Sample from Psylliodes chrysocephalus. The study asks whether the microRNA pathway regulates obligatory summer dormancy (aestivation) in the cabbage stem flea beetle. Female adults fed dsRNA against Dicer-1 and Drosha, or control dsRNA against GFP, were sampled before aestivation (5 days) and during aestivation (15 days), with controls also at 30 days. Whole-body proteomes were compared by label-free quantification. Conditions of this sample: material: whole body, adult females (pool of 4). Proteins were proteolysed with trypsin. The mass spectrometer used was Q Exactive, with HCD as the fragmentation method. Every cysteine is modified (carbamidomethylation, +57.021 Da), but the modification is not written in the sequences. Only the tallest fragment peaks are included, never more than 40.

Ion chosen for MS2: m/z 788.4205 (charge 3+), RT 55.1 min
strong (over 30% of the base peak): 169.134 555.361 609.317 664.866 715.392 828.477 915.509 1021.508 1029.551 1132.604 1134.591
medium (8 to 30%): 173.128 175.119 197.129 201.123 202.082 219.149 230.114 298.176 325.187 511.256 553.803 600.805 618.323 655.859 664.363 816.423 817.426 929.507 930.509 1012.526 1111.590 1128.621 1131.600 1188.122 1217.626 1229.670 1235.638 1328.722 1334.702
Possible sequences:
* AASLQLAHDNITVNSICPGLIR (fairly high)
Mods: only the fixed ones; Molecular formula: C101H171N31O32S; Calculated monoisotopic mass: 2362.2427 Da; Precursor error: -1.3 ppm; Explained intensity: 65%; Source protein: Dehydrogenase/reductase SDR family member 4 (PSYICH_LOCUS5197, A0A9P0CM38); Location: 172-193; Species: Psylliodes chrysocephalus; Measured neutral mass: 2362.240 Da; Residues the ladder does not order: A1-S3, L4-N10, P18-I21
Ion assignments: 173.128 -> int(SL-CO), 175.119 -> y1, 201.123 -> int(SL), 202.082 -> int(NS), 230.114 -> b3, 325.187 -> b4-H2O, 511.256 -> b10^2+, 555.361 -> y5, 609.317 -> b12-H2O^2+, 618.323 -> b12^2+, 715.392 -> y6, 816.423 -> b16-NH3^2+, 828.477 -> y7, 915.509 -> y8, 1012.526 -> y9-NH3, 1021.508 -> b10, 1029.551 -> y9, 1111.590 -> y10-NH3, 1128.621 -> y10, 1134.591 -> b11, 1217.626 -> b12-H2O, 1229.670 -> y11, 1235.638 -> b12, 1334.702 -> b13